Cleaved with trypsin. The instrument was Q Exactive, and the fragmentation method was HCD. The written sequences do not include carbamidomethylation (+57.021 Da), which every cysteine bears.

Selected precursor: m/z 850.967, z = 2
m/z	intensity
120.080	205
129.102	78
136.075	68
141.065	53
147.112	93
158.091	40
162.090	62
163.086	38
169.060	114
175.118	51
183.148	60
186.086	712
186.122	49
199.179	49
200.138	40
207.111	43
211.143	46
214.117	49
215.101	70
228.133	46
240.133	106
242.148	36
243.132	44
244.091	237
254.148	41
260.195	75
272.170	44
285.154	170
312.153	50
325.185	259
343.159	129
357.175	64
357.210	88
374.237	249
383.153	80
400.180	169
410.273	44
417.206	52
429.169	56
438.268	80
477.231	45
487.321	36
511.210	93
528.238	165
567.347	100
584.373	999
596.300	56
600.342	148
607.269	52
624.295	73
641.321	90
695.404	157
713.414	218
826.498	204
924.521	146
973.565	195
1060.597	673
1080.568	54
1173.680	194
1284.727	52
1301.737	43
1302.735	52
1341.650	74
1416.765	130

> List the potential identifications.
- ANVDQISFLEPINLK, probability 99%

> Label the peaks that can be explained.
y1+ 147.112 | y2+ 260.195 | y3+ 374.237 | y4+ 487.321 | y5+ 584.373 | y6+ 713.414 | y7+ 826.498 | y8+ 973.565 | y9+ 1060.597 | y10+ 1173.680 | y11+ 1301.737 | y12+ 1416.765 | b2+ 186.086 | b3+ 285.154 | b4+ 400.180 | b5+ 528.238 | b6+ 641.321 | y1-H2O+ 129.102 | y3-NH3+ 357.210 | y5-NH3+ 567.347 | y6-H2O+ 695.404 | b2-NH3+ 169.060 | b4-NH3+ 383.153 | b5-NH3+ 511.210 | b6-NH3+ 624.295 | a2+ 158.091 | internal PI-CO 183.148 | internal NV-CO 186.122 | internal IN-CO 200.138 | internal PI 211.143 | internal NV 214.117 | internal VD 215.101 | internal IN 228.133 | internal QI 242.148 | internal LE 243.132 | internal DQ 244.091 | internal PIN 325.185 | internal VDQ 343.159 | internal DQI 357.175 | internal PINL 438.268 | internal SFLE 477.231 | F immonium 120.080 | y11+ isotope 1302.735

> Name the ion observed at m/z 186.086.
What appears at m/z 186.086 is b2+, namely the first 2 residues (AN), charge 1+.

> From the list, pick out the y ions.
y1, y2, y3, y4, y5, y6, y7, y8, y9, y10, y11 and y12.

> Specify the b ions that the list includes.
b2, b3, b4, b5 and b6.

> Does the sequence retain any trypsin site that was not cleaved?
None were missed.